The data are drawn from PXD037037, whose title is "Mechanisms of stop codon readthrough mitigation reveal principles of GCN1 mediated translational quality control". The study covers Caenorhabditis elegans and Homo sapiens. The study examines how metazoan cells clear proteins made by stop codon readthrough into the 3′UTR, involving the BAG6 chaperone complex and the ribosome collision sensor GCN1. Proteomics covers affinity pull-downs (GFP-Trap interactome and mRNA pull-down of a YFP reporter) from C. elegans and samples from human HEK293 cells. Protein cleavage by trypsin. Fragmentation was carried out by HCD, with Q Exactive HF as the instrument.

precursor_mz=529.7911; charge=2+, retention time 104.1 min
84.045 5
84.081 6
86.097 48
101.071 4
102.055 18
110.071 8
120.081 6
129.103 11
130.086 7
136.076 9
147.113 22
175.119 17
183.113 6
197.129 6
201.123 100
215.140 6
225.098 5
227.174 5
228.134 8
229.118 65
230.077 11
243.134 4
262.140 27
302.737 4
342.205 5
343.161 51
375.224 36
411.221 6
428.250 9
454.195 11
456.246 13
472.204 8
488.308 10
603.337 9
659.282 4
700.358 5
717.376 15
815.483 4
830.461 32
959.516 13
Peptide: VELNDILDK - 99%
Calculated mass: 1057.5655 Da
Bond coverage: 8 of 8
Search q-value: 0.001
Species: Caenorhabditis elegans
Neutral mass: 1057.568 Da
Residues whose order the peaks leave open: none
Peaks accounted for:
84.045 immonium E-H2O
84.081 immonium K-NH3
86.097 immonium L/I
102.055 immonium E
129.103 y1-H2O
130.086 y1-NH3
147.113 y1
201.123 a2
215.140 int EL-CO
227.174 int IL
228.134 int LN
229.118 b2
230.077 int ND
243.134 int EL
262.140 y2
342.205 b3
343.161 int LND
375.224 y3
428.250 a4
456.246 b4
472.204 int ELND
488.308 y4
603.337 y5
700.358 y6-NH3
717.376 y6
830.461 y7
959.516 y8